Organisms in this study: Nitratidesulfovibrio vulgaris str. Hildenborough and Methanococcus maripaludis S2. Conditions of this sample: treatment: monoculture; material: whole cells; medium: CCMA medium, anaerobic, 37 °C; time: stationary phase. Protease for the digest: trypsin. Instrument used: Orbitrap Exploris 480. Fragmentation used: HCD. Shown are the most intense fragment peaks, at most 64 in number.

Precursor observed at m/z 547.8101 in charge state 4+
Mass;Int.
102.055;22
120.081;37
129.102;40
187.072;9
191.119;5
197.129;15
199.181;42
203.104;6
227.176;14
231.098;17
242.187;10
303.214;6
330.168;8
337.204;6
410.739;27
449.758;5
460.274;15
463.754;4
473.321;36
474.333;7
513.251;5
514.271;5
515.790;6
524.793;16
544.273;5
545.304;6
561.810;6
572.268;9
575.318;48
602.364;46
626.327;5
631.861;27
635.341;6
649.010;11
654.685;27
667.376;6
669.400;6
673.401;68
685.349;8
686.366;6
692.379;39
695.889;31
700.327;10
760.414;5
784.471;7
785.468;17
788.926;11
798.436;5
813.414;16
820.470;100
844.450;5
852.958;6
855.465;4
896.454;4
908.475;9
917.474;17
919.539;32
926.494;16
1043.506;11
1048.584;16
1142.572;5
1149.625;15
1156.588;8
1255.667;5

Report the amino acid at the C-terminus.
Lysine, symbol K.

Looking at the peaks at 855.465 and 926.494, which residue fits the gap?
The separation is 71.029, consistent with alanine (A) at residue mass 71.037.

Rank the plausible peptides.
  ILKEQGEGALTEVFAEGIRK	very high

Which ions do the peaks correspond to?
y2 +RK = 303.214; y4 +GI = 473.321; y5 +E = 602.364; y6 +A = 673.401; y6(2+) = 337.204; y7 +F = 820.470; y7(2+) = 410.739; y8 +V = 919.539; y8(2+) = 460.274; y9 +E = 1048.584; y9(2+) = 524.793; y10 +T = 1149.625; y10(2+) = 575.318; y11(2+) +L = 631.861; y12(2+) +A = 667.376; y13(2+) +G = 695.889; y14(2+) +E = 760.414; y15(2+) +G = 788.926; y16(2+) +Q = 852.958; y17(2+) +E = 917.474; y18(3+) +K = 654.685; y19(3+) +L = 692.379; b2 +IL = 227.176; b6 = 669.400; b7 +E = 798.436; b8 +G = 855.465; b9 +A = 926.494; b9(2+) = 463.754; b12(2+) +LTE = 635.341; y1-18 = 129.102; y9-18(2+) = 515.790; y16-17(2+) = 844.450; b11-18(2+) = 561.810; b12-18(2+) = 626.327; a2 = 199.181; int. GE = 187.072; int. TE-28 = 203.104; int. TE = 231.098; int. LK = 242.187; int. TEV = 330.168; imm. E = 102.055; imm. F = 120.081

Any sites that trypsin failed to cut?
2 found, after K3 and R19.

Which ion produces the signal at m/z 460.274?
The ion observed at m/z 460.274 is y8(2+). It represents the last 8 residues (VFAEGIRK), charge 2+.

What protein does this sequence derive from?
Phosphoenolpyruvate synthase (ppsA, Q6LY97, Methanococcus maripaludis), residues 506 to 525.